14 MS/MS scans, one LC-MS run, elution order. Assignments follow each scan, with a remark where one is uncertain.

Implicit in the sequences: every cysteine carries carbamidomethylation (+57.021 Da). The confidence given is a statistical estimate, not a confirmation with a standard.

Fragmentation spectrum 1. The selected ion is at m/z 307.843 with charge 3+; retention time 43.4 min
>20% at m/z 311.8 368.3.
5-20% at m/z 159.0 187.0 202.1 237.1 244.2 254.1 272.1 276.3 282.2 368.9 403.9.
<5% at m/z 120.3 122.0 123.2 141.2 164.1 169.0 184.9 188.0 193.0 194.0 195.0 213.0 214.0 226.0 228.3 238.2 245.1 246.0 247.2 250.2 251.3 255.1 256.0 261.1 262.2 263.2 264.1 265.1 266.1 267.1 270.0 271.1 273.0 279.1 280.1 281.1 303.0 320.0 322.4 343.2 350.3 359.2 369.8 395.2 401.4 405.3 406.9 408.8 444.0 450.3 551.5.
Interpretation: DAIATKRF - confident, 99%
Matched peaks: 368.3: y6++; 311.8: y5++; 159.0: a2; 282.2: b3-H2O; 276.3: y4++; 403.9: y7++; 187.0: b2; 450.3: y3

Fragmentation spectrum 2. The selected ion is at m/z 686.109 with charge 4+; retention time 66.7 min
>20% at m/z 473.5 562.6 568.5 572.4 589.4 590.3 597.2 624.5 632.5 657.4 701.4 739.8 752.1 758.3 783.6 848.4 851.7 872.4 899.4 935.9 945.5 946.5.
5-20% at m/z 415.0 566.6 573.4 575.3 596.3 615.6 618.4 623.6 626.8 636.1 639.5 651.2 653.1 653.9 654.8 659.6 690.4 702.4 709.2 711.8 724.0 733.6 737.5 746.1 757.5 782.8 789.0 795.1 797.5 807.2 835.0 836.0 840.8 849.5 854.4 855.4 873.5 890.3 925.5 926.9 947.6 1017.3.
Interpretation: DNLKHTYPAHSVTFGKPFEVNRLA - confident, 99%
Matched peaks: 945.5: y8; 946.5: y8 13C; 739.8: y13++; 701.4: y6; 935.9: y17++; 589.4: b10++; 572.4: y5; 899.4: b16++; 851.7: y15++; 848.4: y7; 872.4: b7; 835.0: b15++; 639.5: y11++; 849.5: y7 13C; 854.4: b7-H2O; 873.5: b7 13C; 702.4: y6 13C; 573.4: y5 13C

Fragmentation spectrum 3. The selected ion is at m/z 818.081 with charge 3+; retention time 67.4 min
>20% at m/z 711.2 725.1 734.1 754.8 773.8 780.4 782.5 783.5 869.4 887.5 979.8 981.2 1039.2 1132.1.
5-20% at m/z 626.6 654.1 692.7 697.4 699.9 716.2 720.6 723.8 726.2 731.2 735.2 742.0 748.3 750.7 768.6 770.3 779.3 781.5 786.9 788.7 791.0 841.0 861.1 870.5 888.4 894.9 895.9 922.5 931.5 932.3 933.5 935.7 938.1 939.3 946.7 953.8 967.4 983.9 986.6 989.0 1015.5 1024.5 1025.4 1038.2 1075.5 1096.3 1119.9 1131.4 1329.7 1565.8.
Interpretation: DVAACTARGIQVSHVPKAVDDATA - probable, 90%
Matched peaks: 783.5: b15++; 725.1: b14-H2O++; 887.5: y9; 734.1: b14++; 981.2: b19++; 869.4: y9-H2O; 888.4: y9 13C; 1096.3: b21++; 986.6: y10; 931.5: b18++; 1565.8: b15; 1119.9: y22++; 870.5: y9-H2O 13C; 1329.7: b13; 1015.5: b10; 1131.4: b22++

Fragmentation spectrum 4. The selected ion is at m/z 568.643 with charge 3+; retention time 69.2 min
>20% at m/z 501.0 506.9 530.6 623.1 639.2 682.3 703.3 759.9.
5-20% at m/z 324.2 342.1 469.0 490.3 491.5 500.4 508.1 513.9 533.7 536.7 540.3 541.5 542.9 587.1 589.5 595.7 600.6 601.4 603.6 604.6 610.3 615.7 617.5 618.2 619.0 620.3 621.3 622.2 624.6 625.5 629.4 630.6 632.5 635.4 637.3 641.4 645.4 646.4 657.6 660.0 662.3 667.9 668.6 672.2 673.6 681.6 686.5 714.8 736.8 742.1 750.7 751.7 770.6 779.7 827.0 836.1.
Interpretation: DALKFRLNGPIHHW - probable, 90%
Matched peaks: 682.3: b12++; 639.2: y10++; 703.3: y11++; 506.9: y12+++; 530.6: y13+++; 759.9: y12++; 750.7: b13++; 342.1: y2

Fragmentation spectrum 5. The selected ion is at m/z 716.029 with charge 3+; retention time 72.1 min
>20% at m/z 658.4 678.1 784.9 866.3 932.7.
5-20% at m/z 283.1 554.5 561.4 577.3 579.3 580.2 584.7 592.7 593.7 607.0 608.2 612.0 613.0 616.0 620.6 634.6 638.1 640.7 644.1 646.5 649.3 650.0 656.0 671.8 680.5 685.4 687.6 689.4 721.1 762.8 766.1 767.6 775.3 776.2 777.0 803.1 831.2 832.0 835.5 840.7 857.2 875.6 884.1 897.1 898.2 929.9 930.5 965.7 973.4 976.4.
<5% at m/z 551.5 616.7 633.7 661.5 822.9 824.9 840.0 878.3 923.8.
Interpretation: DTAKYPNGARWYKQIATY - confident, 99%
Matched peaks: 658.4: b6-H2O; 866.3: y14++; 678.1: y17+++; 932.7: b16++; 644.1: y16+++; 857.2: y14-H2O++; 897.1: b15++; 620.6: y15+++; 929.9: y15++; 840.7: b14++; 579.3: b5; 965.7: y16++; 561.4: b5-H2O; 283.1: y2; 577.3: y5-H2O

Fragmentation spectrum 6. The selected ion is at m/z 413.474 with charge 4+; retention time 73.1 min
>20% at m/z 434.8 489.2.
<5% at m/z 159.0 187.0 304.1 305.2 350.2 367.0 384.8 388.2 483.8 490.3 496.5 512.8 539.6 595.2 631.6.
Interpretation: DAYIFNRHFVIAKG - probable, 90%
Matched peaks: 489.2: y12+++; 434.8: y11+++; 159.0: a2; 595.2: y10++; 388.2: y4

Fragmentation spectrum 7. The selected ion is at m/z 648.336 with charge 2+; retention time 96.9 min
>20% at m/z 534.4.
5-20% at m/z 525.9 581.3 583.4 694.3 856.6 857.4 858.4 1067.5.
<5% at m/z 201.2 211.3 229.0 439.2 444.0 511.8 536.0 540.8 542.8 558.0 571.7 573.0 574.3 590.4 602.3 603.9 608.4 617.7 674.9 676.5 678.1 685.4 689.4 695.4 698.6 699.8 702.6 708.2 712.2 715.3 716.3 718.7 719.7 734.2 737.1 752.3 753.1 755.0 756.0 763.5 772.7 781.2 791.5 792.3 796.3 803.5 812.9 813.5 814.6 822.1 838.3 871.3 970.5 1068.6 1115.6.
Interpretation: DLPIYLRENY - confident, 99%
Matched peaks: 534.4: y8++; 857.4: y6; 694.3: y5; 858.4: y6 13C; 581.3: y4; 1067.5: y8; 602.3: b5; 715.3: b6; 695.4: y5 13C; 871.3: b7; 201.2: a2; 1068.6: y8 13C; 716.3: b6 13C

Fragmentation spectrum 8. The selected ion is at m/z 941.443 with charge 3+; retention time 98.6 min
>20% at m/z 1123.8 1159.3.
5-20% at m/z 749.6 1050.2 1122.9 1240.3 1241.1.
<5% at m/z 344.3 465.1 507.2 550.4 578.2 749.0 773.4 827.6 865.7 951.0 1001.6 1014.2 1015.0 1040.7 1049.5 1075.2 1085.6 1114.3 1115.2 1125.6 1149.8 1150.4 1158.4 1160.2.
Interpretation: DDIYAPFTNEEESSKFKEMLTKAE - possible, 60%
Matched peaks: 1240.3: y21++; 1158.4: y20++; 578.2: b5

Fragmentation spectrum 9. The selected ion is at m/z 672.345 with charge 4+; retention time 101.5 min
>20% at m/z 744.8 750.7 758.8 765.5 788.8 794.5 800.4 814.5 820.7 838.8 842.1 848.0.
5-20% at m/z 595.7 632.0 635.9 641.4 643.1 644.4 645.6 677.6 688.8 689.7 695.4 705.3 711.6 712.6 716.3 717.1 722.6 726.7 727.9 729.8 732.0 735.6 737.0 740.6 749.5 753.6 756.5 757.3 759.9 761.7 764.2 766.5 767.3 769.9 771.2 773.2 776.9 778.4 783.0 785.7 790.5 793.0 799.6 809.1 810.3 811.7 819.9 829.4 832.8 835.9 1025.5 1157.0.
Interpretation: DIGLELDKLNKLYPKYNFQSCQ - possible, 40% or VPGGKKKDMSKVEEYKESYEEII - unlikely, 5%
More than one sequence is compatible with the scan.
Matched peaks, assuming the first: 758.8: b13++; 765.5: b19+++; 788.8: y12++; 794.5: b20+++; 756.5: b7; 641.4: b6

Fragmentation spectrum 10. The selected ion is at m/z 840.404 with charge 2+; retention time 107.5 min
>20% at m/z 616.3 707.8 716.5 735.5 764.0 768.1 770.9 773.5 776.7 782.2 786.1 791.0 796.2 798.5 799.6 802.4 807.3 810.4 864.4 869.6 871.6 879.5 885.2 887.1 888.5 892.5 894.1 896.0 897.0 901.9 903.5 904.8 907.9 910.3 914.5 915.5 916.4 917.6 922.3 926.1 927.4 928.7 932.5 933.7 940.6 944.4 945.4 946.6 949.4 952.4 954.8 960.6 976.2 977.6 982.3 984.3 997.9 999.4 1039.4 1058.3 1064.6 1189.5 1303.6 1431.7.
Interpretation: DGESQVSLELMNKMV - confident, 99%
Matched peaks: 1064.6: y9; 977.6: y8; 616.3: b6; 735.5: y6; 1303.6: b12; 864.4: y7; 1431.7: b13

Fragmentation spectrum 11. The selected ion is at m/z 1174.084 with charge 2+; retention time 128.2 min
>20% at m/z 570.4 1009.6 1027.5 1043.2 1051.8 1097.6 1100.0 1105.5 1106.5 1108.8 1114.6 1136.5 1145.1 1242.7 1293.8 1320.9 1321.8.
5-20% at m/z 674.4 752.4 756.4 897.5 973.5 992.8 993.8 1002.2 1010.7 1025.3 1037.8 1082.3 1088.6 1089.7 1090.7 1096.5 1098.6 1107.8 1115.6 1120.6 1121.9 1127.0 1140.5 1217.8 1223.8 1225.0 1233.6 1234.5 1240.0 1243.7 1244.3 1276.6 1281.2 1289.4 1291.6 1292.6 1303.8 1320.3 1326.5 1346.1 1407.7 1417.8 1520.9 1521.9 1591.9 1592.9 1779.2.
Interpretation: DLNNIWASLSKPEGFENSVIN - probable, 90%
Matched peaks: 1105.5: y10; 1106.5: y10 13C; 1320.9: y12; 1114.6: b10; 1009.6: b9-H2O; 1097.6: b10-NH3; 1027.5: b9; 570.4: b5; 1242.7: b11; 1088.6: y10-NH3; 1521.9: y14 13C; 1520.9: y14; 1098.6: b10-NH3 13C; 1233.6: y11; 1234.5: y11 13C; 1243.7: b11 13C; 1115.6: b10 13C; 1096.5: b10-H2O; 756.4: b6; 1010.7: b9-H2O 13C; 1592.9: y15 13C; 1591.9: y15; 897.5: b8-NH3

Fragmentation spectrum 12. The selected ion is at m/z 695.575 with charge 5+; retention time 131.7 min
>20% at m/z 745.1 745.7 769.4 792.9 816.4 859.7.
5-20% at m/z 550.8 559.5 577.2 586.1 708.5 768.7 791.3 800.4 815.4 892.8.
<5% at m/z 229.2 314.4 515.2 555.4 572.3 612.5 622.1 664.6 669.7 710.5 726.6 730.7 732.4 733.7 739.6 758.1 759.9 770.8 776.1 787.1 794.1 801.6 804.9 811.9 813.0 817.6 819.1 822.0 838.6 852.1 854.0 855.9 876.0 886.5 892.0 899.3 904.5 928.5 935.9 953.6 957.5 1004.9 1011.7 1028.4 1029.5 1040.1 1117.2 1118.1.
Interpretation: DVVEEVEVEAAAPETVSVEDALKEVLKRALVH - probable, 90%
Matched peaks: 816.4: y23+++; 792.9: y22+++; 745.1: y20+++; 768.7: y21+++; 586.1: b11++; 800.4: b7; 953.6: y17++; 1117.2: y20++; 572.3: b5

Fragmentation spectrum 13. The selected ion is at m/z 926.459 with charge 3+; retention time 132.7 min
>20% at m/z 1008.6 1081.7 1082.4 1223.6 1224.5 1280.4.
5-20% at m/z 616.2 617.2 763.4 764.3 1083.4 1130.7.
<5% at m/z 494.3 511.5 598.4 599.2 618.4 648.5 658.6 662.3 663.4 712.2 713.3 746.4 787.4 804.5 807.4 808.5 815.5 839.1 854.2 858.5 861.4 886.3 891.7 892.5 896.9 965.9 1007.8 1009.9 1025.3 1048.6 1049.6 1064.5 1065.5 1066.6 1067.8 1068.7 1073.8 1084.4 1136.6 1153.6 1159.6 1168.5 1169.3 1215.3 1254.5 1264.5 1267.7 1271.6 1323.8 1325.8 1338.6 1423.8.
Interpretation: DDLNHLVSAVMAGVTTSFRFPGELNS - probable, 90%
Matched peaks: 1081.7: b20++; 1223.6: b23++; 616.2: y6; 763.4: y7; 1064.5: b10; 1066.6: y9; 1153.6: y10; 1067.8: y9 13C; 1048.6: y9-H2O; 1065.5: b10 13C; 807.4: b7

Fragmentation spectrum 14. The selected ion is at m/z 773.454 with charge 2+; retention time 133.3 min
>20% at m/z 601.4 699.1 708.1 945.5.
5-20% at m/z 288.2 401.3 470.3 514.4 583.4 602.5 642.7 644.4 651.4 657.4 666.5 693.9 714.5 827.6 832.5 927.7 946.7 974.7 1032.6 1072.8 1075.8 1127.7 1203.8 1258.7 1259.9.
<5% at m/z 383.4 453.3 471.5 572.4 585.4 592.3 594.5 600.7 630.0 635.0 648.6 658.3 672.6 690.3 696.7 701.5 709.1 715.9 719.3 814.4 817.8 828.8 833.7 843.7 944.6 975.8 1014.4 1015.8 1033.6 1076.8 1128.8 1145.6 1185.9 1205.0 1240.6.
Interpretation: DVQGATFLLSLLRL - confident, 99%
Matched peaks: 708.1: b13++; 601.4: y5; 699.1: b13-H2O++; 945.5: b9; 1258.7: b12; 514.4: y4; 714.5: y6; 401.3: y3; 974.7: y8; 827.6: y7; 666.5: y12++; 1032.6: b10; 832.5: b8; 1075.8: y9; 288.2: y2; 946.7: b9 13C; 583.4: y5-H2O; 1259.9: b12 13C; 1203.8: y11; 719.3: b7; 572.4: b6; 814.4: b8-H2O; 828.8: y7 13C; 1033.6: b10 13C; 975.8: y8 13C; 1076.8: y9 13C; 453.3: b5-H2O; 1145.6: b11

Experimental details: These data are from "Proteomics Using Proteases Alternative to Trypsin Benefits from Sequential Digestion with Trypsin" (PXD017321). The sample was taken from Schizosaccharomyces pombe OY26. Experimental condition: strain: oy26; material: whole cell lysate; extract: in-gel digest with AspN. Protease for the digest: Asp-N. The spectra come from LTQ Orbitrap Elite, and fragmentation was by CID. Fragment masses are of low resolution, good to about 0.5 m/z.